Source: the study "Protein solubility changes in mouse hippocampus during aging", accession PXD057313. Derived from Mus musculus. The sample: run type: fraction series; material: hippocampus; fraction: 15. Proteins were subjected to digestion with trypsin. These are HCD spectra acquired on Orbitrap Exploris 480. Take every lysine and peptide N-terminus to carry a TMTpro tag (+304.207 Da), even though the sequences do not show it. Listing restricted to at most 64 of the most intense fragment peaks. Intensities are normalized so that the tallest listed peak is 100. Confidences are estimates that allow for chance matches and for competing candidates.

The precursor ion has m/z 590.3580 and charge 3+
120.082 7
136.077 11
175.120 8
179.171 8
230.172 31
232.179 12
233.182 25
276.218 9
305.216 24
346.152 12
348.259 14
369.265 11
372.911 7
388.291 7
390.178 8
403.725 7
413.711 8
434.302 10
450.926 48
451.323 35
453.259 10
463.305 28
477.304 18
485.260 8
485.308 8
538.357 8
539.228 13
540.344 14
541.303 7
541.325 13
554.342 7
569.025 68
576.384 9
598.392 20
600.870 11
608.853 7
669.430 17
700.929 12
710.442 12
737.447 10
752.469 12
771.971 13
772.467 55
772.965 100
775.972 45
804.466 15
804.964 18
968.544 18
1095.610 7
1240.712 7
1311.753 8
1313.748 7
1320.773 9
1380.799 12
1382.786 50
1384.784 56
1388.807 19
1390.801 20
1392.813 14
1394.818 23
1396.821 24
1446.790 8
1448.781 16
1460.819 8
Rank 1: KSEM(+15.99)AFK (0.90)
Molecular formula: C61[13C]21H136N12[15N]6O21S
Calculated monoisotopic mass: 1768.0375 Da
Precursor mass error: +8.3 ppm
Organism: Mus musculus
Order not fixed by the main ion series: S2-E3
Labelled peaks: y1 (451.323); y2 (598.392); y3 (669.430); b1^2+ (369.265); b3^2+ (477.304); y4-CH4SO (752.469); y6-CH4SO (968.544); precursor-CH4SO^3+ (569.025); immonium F (120.082); tag ion (305.216)